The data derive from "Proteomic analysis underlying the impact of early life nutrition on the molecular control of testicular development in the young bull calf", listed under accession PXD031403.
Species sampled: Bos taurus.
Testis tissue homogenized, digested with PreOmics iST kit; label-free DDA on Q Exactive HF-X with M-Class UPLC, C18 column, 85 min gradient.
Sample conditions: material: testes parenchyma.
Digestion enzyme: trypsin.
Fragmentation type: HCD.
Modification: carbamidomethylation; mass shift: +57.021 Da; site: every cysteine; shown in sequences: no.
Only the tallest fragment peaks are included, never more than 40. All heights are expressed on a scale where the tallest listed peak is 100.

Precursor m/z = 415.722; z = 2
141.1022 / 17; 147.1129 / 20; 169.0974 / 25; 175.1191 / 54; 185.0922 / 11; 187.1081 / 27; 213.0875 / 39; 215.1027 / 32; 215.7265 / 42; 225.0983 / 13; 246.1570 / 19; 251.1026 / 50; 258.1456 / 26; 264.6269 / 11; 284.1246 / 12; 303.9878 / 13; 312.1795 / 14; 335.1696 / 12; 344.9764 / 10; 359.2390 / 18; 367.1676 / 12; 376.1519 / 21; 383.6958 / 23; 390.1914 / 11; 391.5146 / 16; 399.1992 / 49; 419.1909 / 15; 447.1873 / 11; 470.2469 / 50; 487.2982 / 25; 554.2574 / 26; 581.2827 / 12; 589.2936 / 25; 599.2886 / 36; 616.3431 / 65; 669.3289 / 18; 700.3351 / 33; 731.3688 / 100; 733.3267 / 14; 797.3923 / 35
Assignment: VDEQLAR
Probability: 0.99
Molecular formula: C34H59N11O13
Monoisotopic mass: 829.4294 Da
Bond coverage: 6 of 6
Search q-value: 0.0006
Neutral mass: 829.429 Da
Annotated peaks: 175.1191 (y1+), 246.1570 (y2+), 359.2390 (y3+), 487.2982 (y4+), 616.3431 (y5+), 731.3688 (y6+), 215.1027 (b2+), 187.1081 (a2+)